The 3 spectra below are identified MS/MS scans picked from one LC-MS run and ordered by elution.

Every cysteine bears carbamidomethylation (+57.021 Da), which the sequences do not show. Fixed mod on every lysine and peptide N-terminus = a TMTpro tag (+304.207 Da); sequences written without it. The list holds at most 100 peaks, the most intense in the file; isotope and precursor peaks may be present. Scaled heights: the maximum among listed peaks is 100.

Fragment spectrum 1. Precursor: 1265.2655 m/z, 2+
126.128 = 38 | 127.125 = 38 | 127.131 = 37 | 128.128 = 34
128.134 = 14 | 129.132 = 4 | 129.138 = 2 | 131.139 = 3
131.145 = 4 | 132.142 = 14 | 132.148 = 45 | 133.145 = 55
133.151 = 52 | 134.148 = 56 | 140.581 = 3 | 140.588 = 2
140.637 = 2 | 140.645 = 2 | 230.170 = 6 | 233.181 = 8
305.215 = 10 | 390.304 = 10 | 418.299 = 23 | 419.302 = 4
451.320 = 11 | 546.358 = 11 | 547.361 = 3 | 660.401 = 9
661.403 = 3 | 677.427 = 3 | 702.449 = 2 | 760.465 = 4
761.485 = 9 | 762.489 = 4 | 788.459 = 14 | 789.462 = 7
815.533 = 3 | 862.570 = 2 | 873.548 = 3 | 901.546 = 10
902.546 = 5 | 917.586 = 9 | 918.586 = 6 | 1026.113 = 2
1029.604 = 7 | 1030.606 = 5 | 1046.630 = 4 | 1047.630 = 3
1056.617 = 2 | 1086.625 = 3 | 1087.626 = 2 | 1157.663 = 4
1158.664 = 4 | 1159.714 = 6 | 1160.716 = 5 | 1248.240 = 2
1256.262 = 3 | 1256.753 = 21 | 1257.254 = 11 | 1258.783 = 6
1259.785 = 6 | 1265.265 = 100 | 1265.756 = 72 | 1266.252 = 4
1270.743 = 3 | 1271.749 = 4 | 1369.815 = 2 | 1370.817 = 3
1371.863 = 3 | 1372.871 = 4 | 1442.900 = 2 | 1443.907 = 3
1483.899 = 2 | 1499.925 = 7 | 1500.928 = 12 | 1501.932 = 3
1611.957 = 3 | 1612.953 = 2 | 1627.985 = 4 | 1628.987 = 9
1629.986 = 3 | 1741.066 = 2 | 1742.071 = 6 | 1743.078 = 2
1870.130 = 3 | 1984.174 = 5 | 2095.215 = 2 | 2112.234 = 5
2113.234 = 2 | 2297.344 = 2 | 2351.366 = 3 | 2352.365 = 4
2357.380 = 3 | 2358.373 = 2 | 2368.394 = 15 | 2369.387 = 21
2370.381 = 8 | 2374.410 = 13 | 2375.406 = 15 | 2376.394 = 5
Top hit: LQNQLQGAIVIERPNVK via the M+1 peak
Estimated confidence: 99%
Matched intensity: 69%; Observed mass: 2528.516 Da (M+1 peak)
Peak annotations: reporter 126.128; reporter 127.125; reporter 127.131; reporter 128.128; reporter 128.134; reporter 129.132; reporter 129.138; reporter 131.139; reporter 131.145; reporter 132.142; reporter 132.148; reporter 133.145; reporter 133.151; reporter 134.148; intact tag 305.215; a1 390.304; b1 418.299; b1 M+1 419.302; y1 451.320; b2 546.358; b2 M+1 547.361; b3 660.401; b3 M+1 661.403; y9-H2O++ 677.427; a4 760.465; y4 761.485; y4 M+1 762.489; b4 788.459; b4 M+1 789.462; a5 873.548; b5 901.546; b5 M+1 902.546; y5 917.586; y5 M+1 918.586; b6 1029.604; b6 M+1 1030.606; y6 1046.630; y6 M+1 1047.630; b7 1086.625; b7 M+1 1087.626; b8 1157.663; b8 M+1 1158.664; y7 1159.714; y7 M+1 1160.716; p-NH3++ 1256.262; p-NH3++ M+1 1256.753; p-NH3++ M+2 1257.254; y8 1258.783; y8 M+1 1259.785; b9 1270.743; b9 M+1 1271.749; b10 1369.815; b10 M+1 1370.817; y9 1371.863; y9 M+1 1372.871; y10 1442.900; y10 M+1 1443.907; y11 1499.925; y11 M+1 1500.928; y11 M+2 1501.932; y12 1627.985; y12 M+1 1628.987; y12 M+2 1629.986; y13 1741.066; y13 M+1 1742.071; y13 M+2 1743.078

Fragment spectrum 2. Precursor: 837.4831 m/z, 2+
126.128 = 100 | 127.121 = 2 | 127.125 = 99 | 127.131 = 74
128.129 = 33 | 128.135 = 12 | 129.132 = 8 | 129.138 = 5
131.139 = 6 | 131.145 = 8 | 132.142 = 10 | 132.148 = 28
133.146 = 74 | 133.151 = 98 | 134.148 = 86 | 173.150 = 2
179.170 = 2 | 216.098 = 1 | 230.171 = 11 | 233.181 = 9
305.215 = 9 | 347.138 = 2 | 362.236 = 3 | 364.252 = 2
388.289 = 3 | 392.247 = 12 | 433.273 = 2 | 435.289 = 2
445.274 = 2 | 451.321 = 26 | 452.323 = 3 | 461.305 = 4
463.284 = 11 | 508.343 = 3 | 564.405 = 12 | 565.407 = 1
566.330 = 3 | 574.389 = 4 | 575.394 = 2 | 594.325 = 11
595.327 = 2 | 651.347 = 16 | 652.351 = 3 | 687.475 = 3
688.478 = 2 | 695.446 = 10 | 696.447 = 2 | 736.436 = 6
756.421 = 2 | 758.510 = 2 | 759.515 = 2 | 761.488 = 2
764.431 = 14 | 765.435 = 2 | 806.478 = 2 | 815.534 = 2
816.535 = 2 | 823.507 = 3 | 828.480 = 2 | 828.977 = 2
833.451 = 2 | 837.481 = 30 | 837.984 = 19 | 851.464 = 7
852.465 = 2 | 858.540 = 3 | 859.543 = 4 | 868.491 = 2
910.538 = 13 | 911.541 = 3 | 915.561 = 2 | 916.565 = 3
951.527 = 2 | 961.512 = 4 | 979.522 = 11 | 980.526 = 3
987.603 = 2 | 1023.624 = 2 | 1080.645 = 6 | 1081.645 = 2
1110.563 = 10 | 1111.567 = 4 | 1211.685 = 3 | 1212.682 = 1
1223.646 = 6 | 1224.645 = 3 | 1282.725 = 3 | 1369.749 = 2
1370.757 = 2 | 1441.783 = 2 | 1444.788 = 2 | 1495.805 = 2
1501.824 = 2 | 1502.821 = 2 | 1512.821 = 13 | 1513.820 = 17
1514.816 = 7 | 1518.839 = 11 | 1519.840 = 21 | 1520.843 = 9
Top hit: SAMGISQMLK
Estimated confidence: 99%
Matched intensity: 85%; Observed mass: 1672.952 Da
Peak annotations: reporter 126.128; reporter 127.121; reporter 127.125; reporter 127.131; reporter 128.129; reporter 128.135; reporter 129.132; reporter 129.138; reporter 131.139; reporter 131.145; reporter 132.142; reporter 132.148; reporter 133.146; reporter 133.151; reporter 134.148; SQ internal 216.098; intact tag 305.215; SQM internal 347.138; a1 364.252; b1 392.247; a2 435.289; b2-H2O 445.274; y1 451.321; y1 M+1 452.323; b2 463.284; y2 564.405; y2 M+1 565.407; a3 566.330; b3 594.325; b3 M+1 595.327; b4 651.347; b4 M+1 652.351; y3 695.446; y3 M+1 696.447; a5 736.436; b5 764.431; b5 M+1 765.435; y4-NH3 806.478; y4 823.507; p-H2O++ 828.480; p-H2O++ M+1 828.977; b6-H2O 833.451; p++ 837.481; p++ M+1 837.984; b6 851.464; b6 M+1 852.465; y5 910.538; y5 M+1 911.541; a7 951.527; b7-H2O 961.512; b7 979.522; b7 M+1 980.526; y6 1023.624; y7 1080.645; y7 M+1 1081.645; b8 1110.563; b8 M+1 1111.567; y8 1211.685; y8 M+1 1212.682; b9 1223.646; b9 M+1 1224.645; y9 1282.725

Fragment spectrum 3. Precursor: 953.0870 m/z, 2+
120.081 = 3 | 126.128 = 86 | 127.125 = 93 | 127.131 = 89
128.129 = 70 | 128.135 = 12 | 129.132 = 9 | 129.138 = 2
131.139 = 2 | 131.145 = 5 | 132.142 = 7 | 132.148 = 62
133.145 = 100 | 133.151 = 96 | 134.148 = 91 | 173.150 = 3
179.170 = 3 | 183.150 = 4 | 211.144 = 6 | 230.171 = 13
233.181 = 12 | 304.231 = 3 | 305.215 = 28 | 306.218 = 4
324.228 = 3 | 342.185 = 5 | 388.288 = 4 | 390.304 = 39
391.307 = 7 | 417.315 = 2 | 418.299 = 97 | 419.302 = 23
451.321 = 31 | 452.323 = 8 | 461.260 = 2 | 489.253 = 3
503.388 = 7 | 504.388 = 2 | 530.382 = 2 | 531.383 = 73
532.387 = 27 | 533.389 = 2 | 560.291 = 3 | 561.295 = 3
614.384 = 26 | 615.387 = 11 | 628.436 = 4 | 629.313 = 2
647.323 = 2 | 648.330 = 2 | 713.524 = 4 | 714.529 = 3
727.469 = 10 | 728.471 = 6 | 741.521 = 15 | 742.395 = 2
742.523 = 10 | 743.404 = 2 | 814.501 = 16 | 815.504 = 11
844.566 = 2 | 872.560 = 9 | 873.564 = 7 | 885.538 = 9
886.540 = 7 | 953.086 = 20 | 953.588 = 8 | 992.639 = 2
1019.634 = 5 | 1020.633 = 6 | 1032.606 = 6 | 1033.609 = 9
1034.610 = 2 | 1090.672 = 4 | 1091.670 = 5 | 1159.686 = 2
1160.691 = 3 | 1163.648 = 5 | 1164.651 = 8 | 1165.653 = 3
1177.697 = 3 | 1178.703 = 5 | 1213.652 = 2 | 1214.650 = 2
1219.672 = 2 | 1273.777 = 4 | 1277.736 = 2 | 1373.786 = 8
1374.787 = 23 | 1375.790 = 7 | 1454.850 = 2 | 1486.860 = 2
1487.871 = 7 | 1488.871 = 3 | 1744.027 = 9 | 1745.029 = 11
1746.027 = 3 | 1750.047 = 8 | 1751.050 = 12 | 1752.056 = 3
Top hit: ILPIMFASLYK via the M+1 peak
Estimated confidence: 99%
Matched intensity: 91%; Observed mass: 1904.159 Da (M+1 peak)
Peak annotations: F immonium 120.081; reporter 126.128; reporter 127.125; reporter 127.131; reporter 128.129; reporter 128.135; reporter 129.132; reporter 129.138; reporter 131.139; reporter 131.145; reporter 132.142; reporter 132.148; reporter 133.145; reporter 133.151; reporter 134.148; LP-CO internal 183.150; LP internal 211.144; intact tag 305.215; intact tag M+1 306.218; LPI internal 324.228; PIM internal 342.185; a1 390.304; a1 M+1 391.307; b1 418.299; b1 M+1 419.302; y1 451.321; y1 M+1 452.323; PIMF internal 489.253; a2 503.388; a2 M+1 504.388; b2 531.383; b2 M+1 532.387; b2 M+2 533.389; PIMFA internal 560.291; PIMFA internal M+1 561.295; y2 614.384; y2 M+1 615.387; b3 628.436; PIMFAS internal 647.323; PIMFAS internal M+1 648.330; a4 713.524; a4 M+1 714.529; y3 727.469; y3 M+1 728.471; b4 741.521; b4 M+1 742.523; y4 814.501; y4 M+1 815.504; a5 844.566; b5 872.560; b5 M+1 873.564; y5 885.538; y5 M+1 886.540; b6 1019.634; b6 M+1 1020.633; y6 1032.606; y6 M+1 1033.609; y6 M+2 1034.610; b7 1090.672; b7 M+1 1091.670; b8-H2O 1159.686; b8-H2O M+1 1160.691; y7 1163.648; y7 M+1 1164.651; y7 M+2 1165.653; b8 1177.697; b8 M+1 1178.703; y9 1373.786; y9 M+1 1374.787; y9 M+2 1375.790; y10 1486.860; y10 M+1 1487.871; y10 M+2 1488.871

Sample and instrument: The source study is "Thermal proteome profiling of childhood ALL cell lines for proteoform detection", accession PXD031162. Taxon: Homo sapiens. Sample conditions: material: cells; health: childhood B cell precursor acute lymphoblastic leukemia; extract: soluble protein after heat treatment; fraction: 56. The peptides result from digestion with trypsin. The peptide ions were fragmented by HCD; the mass spectrometer was Q Exactive HF.